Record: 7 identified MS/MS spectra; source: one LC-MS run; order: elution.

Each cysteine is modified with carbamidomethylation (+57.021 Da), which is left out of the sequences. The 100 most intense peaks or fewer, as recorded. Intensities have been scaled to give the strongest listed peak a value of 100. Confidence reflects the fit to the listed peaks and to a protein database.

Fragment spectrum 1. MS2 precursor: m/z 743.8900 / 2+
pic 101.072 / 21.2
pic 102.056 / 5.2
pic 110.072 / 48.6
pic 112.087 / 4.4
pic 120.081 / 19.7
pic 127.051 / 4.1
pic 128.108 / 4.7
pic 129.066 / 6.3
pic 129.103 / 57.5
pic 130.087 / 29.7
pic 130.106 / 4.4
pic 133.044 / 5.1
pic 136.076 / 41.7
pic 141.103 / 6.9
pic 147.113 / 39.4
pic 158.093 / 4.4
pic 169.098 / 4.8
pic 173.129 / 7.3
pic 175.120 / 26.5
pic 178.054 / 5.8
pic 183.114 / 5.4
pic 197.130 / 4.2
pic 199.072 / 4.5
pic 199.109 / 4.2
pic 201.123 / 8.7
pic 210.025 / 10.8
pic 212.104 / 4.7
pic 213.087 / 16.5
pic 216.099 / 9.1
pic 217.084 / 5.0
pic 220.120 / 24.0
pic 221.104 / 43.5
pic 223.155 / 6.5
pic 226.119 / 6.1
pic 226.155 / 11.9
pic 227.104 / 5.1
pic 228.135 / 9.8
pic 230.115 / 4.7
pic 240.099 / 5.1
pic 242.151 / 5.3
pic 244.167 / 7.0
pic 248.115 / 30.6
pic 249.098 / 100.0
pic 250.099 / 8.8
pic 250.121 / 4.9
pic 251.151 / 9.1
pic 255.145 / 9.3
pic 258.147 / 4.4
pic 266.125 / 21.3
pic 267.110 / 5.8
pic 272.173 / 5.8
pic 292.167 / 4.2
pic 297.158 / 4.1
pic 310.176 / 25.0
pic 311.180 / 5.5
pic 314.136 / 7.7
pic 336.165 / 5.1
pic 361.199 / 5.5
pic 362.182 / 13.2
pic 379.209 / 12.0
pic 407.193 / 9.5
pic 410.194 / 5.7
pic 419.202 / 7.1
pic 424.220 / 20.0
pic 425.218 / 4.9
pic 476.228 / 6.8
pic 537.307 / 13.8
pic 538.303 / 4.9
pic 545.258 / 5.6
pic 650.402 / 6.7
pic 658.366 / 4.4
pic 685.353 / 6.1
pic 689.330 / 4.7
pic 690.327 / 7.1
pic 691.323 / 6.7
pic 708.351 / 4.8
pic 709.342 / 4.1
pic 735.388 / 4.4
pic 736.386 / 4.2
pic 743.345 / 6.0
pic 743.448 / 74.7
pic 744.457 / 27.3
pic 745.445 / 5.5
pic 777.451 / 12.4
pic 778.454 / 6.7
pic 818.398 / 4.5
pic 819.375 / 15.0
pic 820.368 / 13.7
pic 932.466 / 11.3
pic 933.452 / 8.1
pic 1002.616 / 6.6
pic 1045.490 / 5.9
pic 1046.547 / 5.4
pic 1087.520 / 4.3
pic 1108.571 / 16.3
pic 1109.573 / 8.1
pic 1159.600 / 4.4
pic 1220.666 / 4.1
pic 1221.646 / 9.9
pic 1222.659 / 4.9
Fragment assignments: {"147.113": "y1", "310.176": "y2", "424.220": "y3", "537.307": "y4", "1108.571": "y10", "1221.646": "y11", "266.125": "b2", "379.209": "b3", "708.351": "b7", "419.202": "b8(2+)", "129.103": "y1-H2O", "130.087": "y1-NH3", "292.167": "y2-H2O", "407.193": "y3-NH3", "248.115": "b2-H2O", "249.098": "b2-NH3", "361.199": "b3-H2O", "362.182": "b3-NH3", "476.228": "b5-NH3", "690.327": "b7-H2O", "819.375": "b8-H2O", "820.368": "b8-NH3", "410.194": "b8-H2O(2+)", "932.466": "b9-H2O", "933.452": "b9-NH3", "1159.600": "b11-H2O", "101.072": "a1", "216.099": "int(SQ)", "223.155": "int(HL-CO)", "228.135": "int(LN)", "251.151": "int(HL)", "110.072": "H immonium", "136.076": "Y immonium", "130.106": "y1-H2O M+1", "250.099": "b2-NH3 M+1", "311.180": "y2 M+1", "1109.573": "y10 M+1", "1222.659": "y11 M+1"}
Proposed peptides:
- QHLGGSQQ(+0.98)LLNYK - 85%
- QHLGGSQ(+0.98)QLLNYK - 10%
Taxon: Homo sapiens

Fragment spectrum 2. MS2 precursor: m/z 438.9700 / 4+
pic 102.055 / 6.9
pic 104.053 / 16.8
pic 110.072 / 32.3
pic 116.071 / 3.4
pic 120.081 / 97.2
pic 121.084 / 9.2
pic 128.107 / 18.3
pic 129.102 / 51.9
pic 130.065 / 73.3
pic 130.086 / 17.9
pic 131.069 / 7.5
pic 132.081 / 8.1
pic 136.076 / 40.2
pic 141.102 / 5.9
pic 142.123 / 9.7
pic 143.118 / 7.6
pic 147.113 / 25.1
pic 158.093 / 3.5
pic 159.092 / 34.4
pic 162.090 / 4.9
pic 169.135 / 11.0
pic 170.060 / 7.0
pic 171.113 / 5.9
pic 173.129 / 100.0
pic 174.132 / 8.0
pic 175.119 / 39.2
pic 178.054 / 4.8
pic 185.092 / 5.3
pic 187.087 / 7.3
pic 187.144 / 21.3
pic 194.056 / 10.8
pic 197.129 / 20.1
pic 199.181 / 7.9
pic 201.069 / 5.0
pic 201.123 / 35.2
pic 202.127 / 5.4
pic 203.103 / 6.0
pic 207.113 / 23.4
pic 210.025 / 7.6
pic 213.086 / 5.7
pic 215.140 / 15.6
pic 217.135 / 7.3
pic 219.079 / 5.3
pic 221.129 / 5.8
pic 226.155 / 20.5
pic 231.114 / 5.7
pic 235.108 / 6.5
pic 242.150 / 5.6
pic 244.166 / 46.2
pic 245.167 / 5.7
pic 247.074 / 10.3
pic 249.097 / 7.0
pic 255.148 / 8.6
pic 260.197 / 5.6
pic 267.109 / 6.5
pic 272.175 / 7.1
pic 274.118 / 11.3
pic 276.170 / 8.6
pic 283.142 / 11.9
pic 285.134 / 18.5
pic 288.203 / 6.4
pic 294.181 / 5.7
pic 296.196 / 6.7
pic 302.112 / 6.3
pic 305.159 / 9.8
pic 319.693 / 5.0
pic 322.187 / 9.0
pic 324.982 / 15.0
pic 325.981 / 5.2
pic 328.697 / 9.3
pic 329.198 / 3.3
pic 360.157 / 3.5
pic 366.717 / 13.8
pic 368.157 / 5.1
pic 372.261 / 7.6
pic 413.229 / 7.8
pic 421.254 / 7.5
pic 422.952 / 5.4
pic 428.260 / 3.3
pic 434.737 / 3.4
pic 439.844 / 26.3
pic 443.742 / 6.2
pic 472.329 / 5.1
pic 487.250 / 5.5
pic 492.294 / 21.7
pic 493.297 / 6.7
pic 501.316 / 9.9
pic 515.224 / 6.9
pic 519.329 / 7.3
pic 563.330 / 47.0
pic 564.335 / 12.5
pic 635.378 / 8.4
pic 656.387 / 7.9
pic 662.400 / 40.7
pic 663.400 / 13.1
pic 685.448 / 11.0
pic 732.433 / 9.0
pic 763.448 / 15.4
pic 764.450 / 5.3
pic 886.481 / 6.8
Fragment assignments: {"147.113": "y1", "244.166": "y2", "372.261": "y3", "519.329": "y4", "656.387": "y5", "328.697": "y5(2+)", "886.481": "y7", "443.742": "y7(2+)", "201.123": "b2", "129.102": "y1-H2O", "130.086": "y1-NH3", "226.155": "y2-H2O", "501.316": "y4-H2O", "434.737": "y7-H2O(2+)", "173.129": "a2", "360.157": "int(LMD)", "368.157": "int(TEH)", "413.229": "int(HFK)", "515.224": "int(FTEH)", "102.055": "E immonium", "104.053": "M immonium", "110.072": "H immonium", "120.081": "F immonium", "159.092": "W immonium", "121.084": "F immonium M+1", "174.132": "a2 M+1", "202.127": "b2 M+1", "245.167": "y2 M+1", "329.198": "y5(2+) M+1"}
Proposed peptides:
- SLMDWSFTEHFKPK - 90%
Taxon: Homo sapiens

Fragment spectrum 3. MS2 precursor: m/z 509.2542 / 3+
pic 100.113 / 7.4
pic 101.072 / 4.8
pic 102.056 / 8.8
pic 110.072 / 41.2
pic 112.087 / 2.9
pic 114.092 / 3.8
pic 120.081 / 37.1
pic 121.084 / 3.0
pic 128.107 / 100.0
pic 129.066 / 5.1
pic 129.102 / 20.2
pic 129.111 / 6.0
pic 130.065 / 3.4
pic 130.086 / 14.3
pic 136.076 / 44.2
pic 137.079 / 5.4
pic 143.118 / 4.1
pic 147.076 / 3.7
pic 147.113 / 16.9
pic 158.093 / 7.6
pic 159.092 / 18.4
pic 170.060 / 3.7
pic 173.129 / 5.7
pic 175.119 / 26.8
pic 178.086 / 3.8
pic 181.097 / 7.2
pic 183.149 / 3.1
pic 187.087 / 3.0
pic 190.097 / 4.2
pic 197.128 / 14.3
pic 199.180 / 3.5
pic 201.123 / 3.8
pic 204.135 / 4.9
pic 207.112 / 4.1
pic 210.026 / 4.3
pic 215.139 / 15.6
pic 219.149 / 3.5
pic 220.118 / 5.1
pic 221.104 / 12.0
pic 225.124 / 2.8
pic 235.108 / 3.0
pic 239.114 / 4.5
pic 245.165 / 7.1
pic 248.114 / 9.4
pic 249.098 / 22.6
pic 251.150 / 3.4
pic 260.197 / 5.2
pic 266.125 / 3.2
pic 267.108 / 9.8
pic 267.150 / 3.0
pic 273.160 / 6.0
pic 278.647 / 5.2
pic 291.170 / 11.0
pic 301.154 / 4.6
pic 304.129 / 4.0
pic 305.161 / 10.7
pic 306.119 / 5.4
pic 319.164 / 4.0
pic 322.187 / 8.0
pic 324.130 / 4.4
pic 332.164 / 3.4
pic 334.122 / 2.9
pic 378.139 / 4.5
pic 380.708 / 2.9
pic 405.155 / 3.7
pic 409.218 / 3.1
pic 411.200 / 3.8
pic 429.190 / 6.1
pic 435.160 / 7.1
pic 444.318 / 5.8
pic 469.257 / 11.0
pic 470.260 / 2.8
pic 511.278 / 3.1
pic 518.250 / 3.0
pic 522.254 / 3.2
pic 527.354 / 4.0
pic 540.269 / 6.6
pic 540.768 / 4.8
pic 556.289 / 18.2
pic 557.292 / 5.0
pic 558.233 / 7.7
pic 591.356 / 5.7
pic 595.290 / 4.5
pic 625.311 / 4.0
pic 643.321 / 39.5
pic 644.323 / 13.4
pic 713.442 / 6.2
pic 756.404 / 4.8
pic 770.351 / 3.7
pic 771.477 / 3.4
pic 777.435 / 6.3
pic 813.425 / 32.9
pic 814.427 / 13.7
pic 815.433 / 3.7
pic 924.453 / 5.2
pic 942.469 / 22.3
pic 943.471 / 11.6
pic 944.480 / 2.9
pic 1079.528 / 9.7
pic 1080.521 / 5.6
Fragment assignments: {"175.119": "y1", "322.187": "y2", "469.257": "y3", "556.289": "y4", "278.647": "y4(2+)", "643.321": "y5", "756.404": "y6", "813.425": "y7", "942.469": "y8", "1079.528": "y9", "540.269": "y9(2+)", "319.164": "b2", "770.351": "b6", "158.093": "y1-NH3", "305.161": "y2-NH3", "625.311": "y5-H2O", "924.453": "y8-H2O", "595.290": "y10-H2O(2+)", "301.154": "b2-H2O", "128.107": "a1", "291.170": "a2", "173.129": "int(IS-CO)", "201.123": "int(IS)", "207.112": "int(SF-CO)", "235.108": "int(SF)", "239.114": "int(HE-CO)", "249.098": "int(HE-H2O)", "266.125": "int(QH)", "267.108": "int(HE)", "306.119": "int(HEG-H2O)", "324.130": "int(HEG)", "429.190": "int(YQH)", "558.233": "int(YQHE)", "101.072": "Q immonium", "102.056": "E immonium", "110.072": "H immonium", "112.087": "R-NH3 immonium", "120.081": "F immonium", "136.076": "Y immonium", "121.084": "F immonium M+1", "129.111": "a1 M+1", "137.079": "Y immonium M+1", "470.260": "y3 M+1", "540.768": "y9(2+) M+1", "557.292": "y4 M+1", "644.323": "y5 M+1", "814.427": "y7 M+1", "815.433": "y7 M+2", "943.471": "y8 M+1", "944.480": "y8 M+2"}
Proposed peptides:
- (+42.01)-IYQHEGISSFFR - 99%
Taxon: Homo sapiens

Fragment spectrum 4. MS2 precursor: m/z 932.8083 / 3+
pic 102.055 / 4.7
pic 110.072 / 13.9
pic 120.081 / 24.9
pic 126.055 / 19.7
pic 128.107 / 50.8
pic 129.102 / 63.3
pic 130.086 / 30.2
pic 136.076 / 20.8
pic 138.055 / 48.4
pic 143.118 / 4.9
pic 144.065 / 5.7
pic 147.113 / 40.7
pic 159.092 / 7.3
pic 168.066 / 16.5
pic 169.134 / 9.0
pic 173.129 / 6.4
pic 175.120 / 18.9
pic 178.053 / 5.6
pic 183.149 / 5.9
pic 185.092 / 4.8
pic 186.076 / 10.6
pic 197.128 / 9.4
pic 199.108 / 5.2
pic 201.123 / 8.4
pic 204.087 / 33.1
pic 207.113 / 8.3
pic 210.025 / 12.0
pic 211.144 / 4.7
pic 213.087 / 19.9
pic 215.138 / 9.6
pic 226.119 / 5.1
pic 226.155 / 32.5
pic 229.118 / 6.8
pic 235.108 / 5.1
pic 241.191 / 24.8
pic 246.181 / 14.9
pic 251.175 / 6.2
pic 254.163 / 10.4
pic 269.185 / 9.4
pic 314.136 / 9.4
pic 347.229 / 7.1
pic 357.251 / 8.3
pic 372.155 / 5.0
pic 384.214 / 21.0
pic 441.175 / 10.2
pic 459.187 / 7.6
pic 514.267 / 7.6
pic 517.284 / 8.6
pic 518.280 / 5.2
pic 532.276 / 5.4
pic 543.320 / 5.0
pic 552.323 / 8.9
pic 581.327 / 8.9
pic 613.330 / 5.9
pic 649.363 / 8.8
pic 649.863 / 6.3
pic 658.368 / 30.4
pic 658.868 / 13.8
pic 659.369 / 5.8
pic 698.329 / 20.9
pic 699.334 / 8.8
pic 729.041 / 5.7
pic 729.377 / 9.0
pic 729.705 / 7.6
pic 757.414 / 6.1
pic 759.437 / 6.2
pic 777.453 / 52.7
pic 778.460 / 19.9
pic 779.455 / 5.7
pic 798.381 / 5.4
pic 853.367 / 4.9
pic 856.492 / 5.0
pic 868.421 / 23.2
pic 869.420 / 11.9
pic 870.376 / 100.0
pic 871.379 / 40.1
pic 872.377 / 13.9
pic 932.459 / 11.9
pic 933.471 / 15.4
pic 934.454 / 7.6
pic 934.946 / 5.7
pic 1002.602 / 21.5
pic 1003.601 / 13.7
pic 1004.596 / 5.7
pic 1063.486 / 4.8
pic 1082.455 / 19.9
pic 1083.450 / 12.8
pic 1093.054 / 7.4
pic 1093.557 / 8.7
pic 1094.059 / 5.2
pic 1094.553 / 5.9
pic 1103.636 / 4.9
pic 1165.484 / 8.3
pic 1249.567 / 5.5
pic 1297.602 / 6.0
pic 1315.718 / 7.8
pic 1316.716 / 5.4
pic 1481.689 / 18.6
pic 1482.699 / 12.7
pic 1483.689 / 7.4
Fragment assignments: {"147.113": "y1", "246.181": "y2", "347.229": "y3", "581.327": "y5", "777.453": "y7", "1002.602": "y9", "1103.636": "y10", "552.323": "y10(2+)", "1315.718": "y12", "658.368": "y12(2+)", "1093.054": "y20(2+)", "269.185": "b2", "384.214": "b3", "1481.689": "b13", "129.102": "y1-H2O", "130.086": "y1-NH3", "759.437": "y7-H2O", "543.320": "y10-H2O(2+)", "649.363": "y12-H2O(2+)", "251.175": "b2-H2O", "128.107": "a1", "241.191": "a2", "314.136": "int(PDT)", "532.276": "int(PVSFT)", "698.329": "int(PRPTMD)", "120.081": "F immonium", "649.863": "y12-H2O(2+) M+1", "658.868": "y12(2+) M+1", "659.369": "y12(2+) M+2", "699.334": "int(PRPTMD) M+1", "778.460": "y7 M+1", "1003.601": "y9 M+1", "1004.596": "y9 M+2", "1093.557": "y20(2+) M+1", "1094.059": "y20(2+) M+2", "1094.553": "y20(2+) M+3", "1316.716": "y12 M+1", "1482.699": "b13 M+1"}
Proposed peptides:
- (+42.01)-LLDLDPRPTMDGDPDTPKPVSFTVK - 90%
Taxon: Homo sapiens

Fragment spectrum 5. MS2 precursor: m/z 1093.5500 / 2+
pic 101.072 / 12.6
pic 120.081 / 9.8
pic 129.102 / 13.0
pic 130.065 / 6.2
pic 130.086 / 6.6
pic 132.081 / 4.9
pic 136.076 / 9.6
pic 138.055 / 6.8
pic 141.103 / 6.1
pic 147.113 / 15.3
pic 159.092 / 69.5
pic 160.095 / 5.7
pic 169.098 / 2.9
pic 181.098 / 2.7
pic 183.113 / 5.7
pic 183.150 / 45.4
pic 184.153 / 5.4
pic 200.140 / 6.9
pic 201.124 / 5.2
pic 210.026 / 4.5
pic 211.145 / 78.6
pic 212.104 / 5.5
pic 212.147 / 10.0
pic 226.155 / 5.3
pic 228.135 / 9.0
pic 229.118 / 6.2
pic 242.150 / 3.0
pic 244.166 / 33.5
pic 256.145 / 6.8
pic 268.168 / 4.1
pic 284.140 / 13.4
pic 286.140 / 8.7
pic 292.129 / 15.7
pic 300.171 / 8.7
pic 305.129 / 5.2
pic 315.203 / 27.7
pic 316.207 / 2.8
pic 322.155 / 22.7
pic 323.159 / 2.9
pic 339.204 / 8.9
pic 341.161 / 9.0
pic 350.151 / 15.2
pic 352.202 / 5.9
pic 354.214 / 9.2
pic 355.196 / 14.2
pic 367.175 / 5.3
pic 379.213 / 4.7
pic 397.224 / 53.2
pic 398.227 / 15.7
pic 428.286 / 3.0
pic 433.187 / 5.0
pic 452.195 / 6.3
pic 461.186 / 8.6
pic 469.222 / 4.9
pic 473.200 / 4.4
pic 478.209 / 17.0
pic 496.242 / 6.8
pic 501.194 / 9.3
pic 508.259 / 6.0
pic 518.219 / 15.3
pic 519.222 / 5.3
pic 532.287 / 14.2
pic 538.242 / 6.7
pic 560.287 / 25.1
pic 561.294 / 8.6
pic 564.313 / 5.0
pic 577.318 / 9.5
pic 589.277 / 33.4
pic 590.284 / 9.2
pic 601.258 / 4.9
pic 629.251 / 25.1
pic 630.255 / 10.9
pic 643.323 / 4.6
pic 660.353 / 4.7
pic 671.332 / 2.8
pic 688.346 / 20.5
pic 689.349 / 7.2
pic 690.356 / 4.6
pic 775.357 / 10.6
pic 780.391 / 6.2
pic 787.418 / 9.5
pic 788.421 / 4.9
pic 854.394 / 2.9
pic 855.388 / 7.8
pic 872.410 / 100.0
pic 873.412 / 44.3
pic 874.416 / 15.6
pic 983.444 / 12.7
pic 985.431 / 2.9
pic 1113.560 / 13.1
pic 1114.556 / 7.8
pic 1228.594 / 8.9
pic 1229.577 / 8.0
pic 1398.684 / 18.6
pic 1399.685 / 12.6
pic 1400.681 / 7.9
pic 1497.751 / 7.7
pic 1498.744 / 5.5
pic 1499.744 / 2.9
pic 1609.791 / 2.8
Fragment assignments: {"147.113": "y1", "244.166": "y2", "589.277": "y5", "775.357": "y6", "872.410": "y7", "1113.560": "y9", "671.332": "y11(2+)", "1398.684": "y12", "1497.751": "y13", "211.145": "b2", "397.224": "b3", "560.287": "b4", "688.346": "b5", "787.418": "b6", "129.102": "y1-H2O", "130.086": "y1-NH3", "226.155": "y2-H2O", "354.214": "y3-H2O", "355.196": "y3-NH3", "855.388": "y7-NH3", "983.444": "y8-NH3", "379.213": "b3-H2O", "183.150": "a2", "660.353": "a5", "200.140": "int(QV-CO)", "201.124": "int(LD-CO)", "228.135": "int(QV)", "229.118": "int(LD)", "242.150": "int(LQ)", "256.145": "int(PW-CO)", "284.140": "int(PW)", "286.140": "int(GLD)", "292.129": "int(YQ)", "300.171": "int(LW)", "322.155": "int(WY-CO)", "339.204": "int(LQP)", "341.161": "int(PWG)", "350.151": "int(WY)", "469.222": "int(QPWG)", "478.209": "int(WYQ)", "501.194": "int(PWGC)", "629.251": "int(PWGCQ)", "101.072": "Q immonium", "136.076": "Y immonium", "159.092": "W immonium", "160.095": "W immonium M+1", "184.153": "a2 M+1", "212.147": "b2 M+1", "323.159": "int(WY-CO) M+1", "398.227": "b3 M+1", "561.294": "b4 M+1", "590.284": "y5 M+1", "630.255": "int(PWGCQ) M+1", "689.349": "b5 M+1", "690.356": "b5 M+2", "788.421": "b6 M+1", "873.412": "y7 M+1", "874.416": "y7 M+2", "1114.556": "y9 M+1", "1399.685": "y12 M+1", "1400.681": "y12 M+2", "1498.744": "y13 M+1", "1499.744": "y13 M+2"}
Proposed peptides:
- PLWYQVGLDLQPWGCQPK picked at isotope +1 - 90%
Taxon: Homo sapiens

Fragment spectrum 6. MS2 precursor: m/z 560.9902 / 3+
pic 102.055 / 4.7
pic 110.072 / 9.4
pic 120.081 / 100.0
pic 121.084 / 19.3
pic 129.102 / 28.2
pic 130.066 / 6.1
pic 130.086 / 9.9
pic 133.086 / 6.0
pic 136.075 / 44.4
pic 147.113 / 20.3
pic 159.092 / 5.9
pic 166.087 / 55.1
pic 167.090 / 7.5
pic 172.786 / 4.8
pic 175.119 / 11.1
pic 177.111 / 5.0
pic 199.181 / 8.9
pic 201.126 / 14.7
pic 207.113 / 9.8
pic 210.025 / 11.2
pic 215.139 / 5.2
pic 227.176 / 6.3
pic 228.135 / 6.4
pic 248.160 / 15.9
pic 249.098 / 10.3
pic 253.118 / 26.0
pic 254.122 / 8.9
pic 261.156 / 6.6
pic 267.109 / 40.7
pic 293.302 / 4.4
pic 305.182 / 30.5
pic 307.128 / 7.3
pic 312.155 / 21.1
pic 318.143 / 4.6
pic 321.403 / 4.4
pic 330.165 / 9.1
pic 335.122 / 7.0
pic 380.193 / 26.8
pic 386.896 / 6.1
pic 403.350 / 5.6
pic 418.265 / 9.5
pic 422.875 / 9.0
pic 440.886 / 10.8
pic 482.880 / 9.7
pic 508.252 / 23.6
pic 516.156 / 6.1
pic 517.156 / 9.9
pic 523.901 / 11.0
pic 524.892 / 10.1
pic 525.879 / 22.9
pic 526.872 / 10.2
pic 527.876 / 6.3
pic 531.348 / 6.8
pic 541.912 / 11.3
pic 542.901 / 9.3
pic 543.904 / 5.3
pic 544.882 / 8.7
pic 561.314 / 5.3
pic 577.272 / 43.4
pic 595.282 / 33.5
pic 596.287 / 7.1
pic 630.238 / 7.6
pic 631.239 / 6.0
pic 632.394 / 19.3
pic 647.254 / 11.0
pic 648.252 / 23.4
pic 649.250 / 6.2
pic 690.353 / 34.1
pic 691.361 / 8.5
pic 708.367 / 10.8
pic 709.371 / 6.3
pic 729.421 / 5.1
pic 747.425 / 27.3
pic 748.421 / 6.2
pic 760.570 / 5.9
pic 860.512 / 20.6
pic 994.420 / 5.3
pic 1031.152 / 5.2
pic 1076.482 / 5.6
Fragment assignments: {"147.113": "y1", "248.160": "y2", "305.182": "y3", "418.265": "y4", "531.348": "y5", "632.394": "y6", "747.425": "y7", "860.512": "y8", "267.109": "b2", "380.193": "b3", "508.252": "b4", "595.282": "b5", "708.367": "b6", "129.102": "y1-H2O", "130.086": "y1-NH3", "201.126": "y4-NH3(2+)", "729.421": "y7-H2O", "249.098": "b2-H2O", "577.272": "b5-H2O", "690.353": "b6-H2O", "102.055": "a1", "199.181": "int(LL-CO)", "215.139": "int(TL)", "227.176": "int(LL)", "312.155": "int(LDT-H2O)", "330.165": "int(LDT)", "110.072": "H immonium", "596.287": "b5 M+1", "691.361": "b6-H2O M+1", "709.371": "b6 M+1"}
Proposed peptides:
- (+42.01)-SHLQSLLLDTLLGTK - 99%
Taxon: Homo sapiens

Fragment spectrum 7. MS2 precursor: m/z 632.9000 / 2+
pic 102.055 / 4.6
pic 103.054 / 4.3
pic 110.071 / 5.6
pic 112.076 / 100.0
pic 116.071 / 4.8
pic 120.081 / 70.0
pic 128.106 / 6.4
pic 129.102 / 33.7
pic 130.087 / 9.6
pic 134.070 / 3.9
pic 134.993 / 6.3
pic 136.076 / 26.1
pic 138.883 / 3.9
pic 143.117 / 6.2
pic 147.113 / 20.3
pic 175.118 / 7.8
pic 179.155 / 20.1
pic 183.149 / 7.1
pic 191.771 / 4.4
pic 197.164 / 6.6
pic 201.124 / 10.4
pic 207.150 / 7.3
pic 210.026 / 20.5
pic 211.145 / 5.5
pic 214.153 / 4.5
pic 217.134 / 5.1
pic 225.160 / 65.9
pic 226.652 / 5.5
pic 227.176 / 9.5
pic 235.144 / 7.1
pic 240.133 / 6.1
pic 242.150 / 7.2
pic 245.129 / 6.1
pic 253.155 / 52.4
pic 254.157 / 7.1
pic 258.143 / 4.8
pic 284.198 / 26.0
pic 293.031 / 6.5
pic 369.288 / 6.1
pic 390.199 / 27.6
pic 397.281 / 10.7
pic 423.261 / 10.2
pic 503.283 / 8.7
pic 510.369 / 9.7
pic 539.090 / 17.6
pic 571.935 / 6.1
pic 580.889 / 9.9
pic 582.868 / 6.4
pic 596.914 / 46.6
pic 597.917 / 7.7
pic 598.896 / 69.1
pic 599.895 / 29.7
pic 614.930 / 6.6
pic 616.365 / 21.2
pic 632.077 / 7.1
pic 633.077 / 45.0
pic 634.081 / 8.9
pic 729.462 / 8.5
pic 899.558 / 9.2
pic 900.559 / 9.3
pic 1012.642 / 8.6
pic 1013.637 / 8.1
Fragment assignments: {"147.113": "y1", "390.199": "y3", "503.283": "y4", "616.365": "y5", "899.558": "y8", "1012.642": "y9", "253.155": "b2", "423.261": "b4", "129.102": "y1-H2O", "130.087": "y1-NH3", "258.143": "y2-H2O", "235.144": "b2-H2O", "112.076": "a1", "225.160": "a2", "284.198": "int(LLG)", "397.281": "int(LLGL)", "102.055": "E immonium", "254.157": "b2 M+1", "900.559": "y8 M+1"}
Proposed peptides:
- (+42.01)-PLLGLILLNEK - 99%

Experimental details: Species sampled: Homo sapiens. Experimental condition: material: ejaculated spermatozoa. Digestion protease: trypsin. The data were collected using HCD fragmentation.